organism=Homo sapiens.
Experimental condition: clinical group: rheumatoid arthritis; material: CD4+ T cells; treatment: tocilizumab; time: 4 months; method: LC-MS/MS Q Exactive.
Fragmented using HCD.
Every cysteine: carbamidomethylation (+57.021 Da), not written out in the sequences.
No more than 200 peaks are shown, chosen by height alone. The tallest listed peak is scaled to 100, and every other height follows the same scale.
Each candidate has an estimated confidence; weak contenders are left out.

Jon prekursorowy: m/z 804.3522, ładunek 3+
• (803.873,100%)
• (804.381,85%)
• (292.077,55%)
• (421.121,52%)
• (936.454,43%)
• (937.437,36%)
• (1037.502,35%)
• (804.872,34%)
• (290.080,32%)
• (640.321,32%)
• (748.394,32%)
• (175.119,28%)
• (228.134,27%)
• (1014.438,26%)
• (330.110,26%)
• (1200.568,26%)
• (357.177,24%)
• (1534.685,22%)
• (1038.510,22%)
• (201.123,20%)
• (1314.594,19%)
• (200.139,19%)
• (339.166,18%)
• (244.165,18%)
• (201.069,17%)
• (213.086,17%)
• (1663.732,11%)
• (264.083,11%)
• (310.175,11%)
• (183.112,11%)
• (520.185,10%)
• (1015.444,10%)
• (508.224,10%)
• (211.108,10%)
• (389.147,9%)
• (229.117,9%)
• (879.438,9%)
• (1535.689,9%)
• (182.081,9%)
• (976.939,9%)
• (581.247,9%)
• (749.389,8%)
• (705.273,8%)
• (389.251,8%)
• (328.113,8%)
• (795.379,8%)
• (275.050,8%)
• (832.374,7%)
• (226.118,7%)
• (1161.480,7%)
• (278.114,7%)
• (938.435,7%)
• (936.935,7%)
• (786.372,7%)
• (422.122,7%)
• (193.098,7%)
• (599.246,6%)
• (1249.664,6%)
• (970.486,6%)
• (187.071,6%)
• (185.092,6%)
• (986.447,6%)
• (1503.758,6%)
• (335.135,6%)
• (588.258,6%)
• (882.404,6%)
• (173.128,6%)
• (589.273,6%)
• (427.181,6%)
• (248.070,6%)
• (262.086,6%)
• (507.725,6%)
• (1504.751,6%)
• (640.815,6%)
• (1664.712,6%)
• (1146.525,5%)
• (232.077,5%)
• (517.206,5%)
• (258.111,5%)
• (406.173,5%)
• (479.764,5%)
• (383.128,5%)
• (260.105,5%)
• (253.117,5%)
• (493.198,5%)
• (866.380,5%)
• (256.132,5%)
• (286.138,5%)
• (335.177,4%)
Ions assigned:
y3 389.251
y7 748.394
y8 879.438
y9 936.454
y10 1037.502
y11 1200.568
y12 1314.594
y14 1534.685
y15 1663.732
y15^2 832.374
b2 292.077
b3 421.121
b4 520.185
y17-H2O^2 936.935
a2 264.083
internal VEG 286.138
internal GYN 335.135
internal EVQ-H2O 339.166
internal EVQ 357.177
internal CEV 389.147
internal CEVQ 517.206
b3 13C 422.122
y17-H2O^2 13C 937.437
y10 13C 1038.510
y14 13C 1535.689
Possible sequences:
#1 MCEVQVEGYNYTGMGNSTNKK isolated at M+1 (confidence 0.90)
PTMs: only the fixed ones
Theoretical neutral mass: 2409.0399 Da
Intensity explained: 37%
Bonds covered: 12 of 20
Neutral mass: 2410.035 Da (M+1 peak)